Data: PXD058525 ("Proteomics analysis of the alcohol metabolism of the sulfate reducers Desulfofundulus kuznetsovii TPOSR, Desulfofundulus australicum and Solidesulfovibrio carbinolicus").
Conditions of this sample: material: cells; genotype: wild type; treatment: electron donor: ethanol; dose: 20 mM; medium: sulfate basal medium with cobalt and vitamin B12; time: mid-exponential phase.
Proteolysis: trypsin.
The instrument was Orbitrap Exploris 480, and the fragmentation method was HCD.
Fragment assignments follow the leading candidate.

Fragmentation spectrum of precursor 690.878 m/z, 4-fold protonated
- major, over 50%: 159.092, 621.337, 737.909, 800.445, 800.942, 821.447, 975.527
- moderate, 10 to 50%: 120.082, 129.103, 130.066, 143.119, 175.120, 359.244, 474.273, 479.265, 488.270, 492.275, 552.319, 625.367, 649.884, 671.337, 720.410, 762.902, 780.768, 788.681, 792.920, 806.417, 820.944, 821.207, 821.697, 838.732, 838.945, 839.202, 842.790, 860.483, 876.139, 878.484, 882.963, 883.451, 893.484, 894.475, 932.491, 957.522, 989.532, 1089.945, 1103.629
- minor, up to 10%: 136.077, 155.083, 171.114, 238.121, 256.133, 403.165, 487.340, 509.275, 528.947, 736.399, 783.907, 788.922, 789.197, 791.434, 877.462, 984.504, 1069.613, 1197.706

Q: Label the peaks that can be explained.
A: {"175.120": "y1 +R", "359.244": "y3 +AL", "474.273": "y4 +D", "621.337": "y5 +F", "720.410": "y6 +V", "821.447": "y7 +T", "878.484": "y8 +G", "975.527": "y9 +P", "488.270": "y9^2", "1197.706": "b10", "649.884": "b11^2 +T", "800.445": "b13^2 +WD", "893.484": "b14^2 +W", "860.483": "y8-H2O", "957.522": "y9-H2O", "479.265": "y9-H2O^2", "791.434": "b13-H2O^2", "155.083": "int. PG", "238.121": "int. PGT-H2O", "256.133": "int. PGT", "403.165": "int. TWD", "120.082": "imm F", "136.077": "imm Y", "159.092": "imm W", "800.942": "b13^2 iso1"}

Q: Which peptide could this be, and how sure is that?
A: KLFHKPVLYATWDWPGTVFDALR (prob. 0.99)

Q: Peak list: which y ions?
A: y1, y3, y4, y5, y6, y7, y8 and y9.

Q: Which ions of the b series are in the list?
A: b10, b11, b13 and b14.